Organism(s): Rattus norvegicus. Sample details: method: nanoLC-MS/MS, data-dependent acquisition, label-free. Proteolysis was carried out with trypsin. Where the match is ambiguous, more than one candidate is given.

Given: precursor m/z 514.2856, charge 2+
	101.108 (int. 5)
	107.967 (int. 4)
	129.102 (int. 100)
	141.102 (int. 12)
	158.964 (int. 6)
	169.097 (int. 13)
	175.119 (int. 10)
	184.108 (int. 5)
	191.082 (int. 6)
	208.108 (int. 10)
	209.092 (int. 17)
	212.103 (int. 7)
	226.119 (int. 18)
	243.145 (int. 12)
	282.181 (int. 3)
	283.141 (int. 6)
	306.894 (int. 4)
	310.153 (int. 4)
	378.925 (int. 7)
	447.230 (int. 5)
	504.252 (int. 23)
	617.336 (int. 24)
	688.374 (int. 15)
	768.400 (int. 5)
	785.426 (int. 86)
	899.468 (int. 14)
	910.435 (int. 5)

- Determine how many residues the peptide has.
  It has 10 residues.

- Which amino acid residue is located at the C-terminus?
  R, that is, arginine.

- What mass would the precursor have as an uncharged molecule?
  1026.557 Da, calculated as (m/z − 1.00728) × 2.

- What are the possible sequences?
  KNPALGSANR
Reliability: confident, 99%
Alternatives: none

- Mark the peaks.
  a1 101.108, internal PA-CO 141.102, internal PA 169.097, y1 175.119, internal NP-CO 184.108, internal NP 212.103, b2-NH3 226.119, b2 243.145, internal PAL 282.181, internal NPA 283.141, y4 447.230, y5 504.252, y6 617.336, y7 688.374, y8-NH3 768.400, y8 785.426, y9 899.468

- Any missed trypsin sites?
  1, located after K1.

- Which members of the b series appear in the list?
  b2.

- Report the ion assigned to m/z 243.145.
  The peak at m/z 243.145 is assigned to b2, which represents the first 2 residues (KN), charge 1+.

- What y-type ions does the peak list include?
  y1, y4, y5, y6, y7, y8 and y9.